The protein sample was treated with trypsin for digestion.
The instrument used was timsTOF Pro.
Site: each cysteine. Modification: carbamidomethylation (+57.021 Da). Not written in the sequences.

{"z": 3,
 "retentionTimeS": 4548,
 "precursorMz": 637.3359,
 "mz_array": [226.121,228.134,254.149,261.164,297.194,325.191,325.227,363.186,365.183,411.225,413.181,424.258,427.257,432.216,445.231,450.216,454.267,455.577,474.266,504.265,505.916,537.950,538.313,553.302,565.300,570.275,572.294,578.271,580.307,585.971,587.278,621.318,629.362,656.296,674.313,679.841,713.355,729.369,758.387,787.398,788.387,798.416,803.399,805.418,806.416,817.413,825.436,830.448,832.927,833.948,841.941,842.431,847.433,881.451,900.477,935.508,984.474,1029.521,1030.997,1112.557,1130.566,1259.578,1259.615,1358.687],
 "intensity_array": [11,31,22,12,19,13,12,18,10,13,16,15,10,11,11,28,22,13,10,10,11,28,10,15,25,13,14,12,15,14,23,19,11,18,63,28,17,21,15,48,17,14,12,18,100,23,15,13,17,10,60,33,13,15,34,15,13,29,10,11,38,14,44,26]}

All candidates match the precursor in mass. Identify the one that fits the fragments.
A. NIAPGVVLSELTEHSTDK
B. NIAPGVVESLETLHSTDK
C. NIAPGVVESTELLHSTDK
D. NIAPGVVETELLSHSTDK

The answer is D. Matching the b and y ions to the spectrum gives 10 for A, 11 for B, 11 for C and 15 for D.

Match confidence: confident, 99%
Labelled peaks:
- 228.134: b_2+
- 254.149: internal-PGV
- 363.186: y_3+
- 450.216: y_4+
- 587.278: y_5+
- 656.296: y_6-H2O+
- 674.313: y_6+
- 679.841: y_12++
- 729.369: y_13++
- 787.398: y_7+
- 806.416: y_15++
- 832.927: y_16-H2O++
- 841.941: y_16++
- 900.477: y_8+
- 1029.521: y_9+
- 1112.557: y_10-H2O+
- 1130.566: y_10+
- 1259.615: y_11+
- 1358.687: y_12+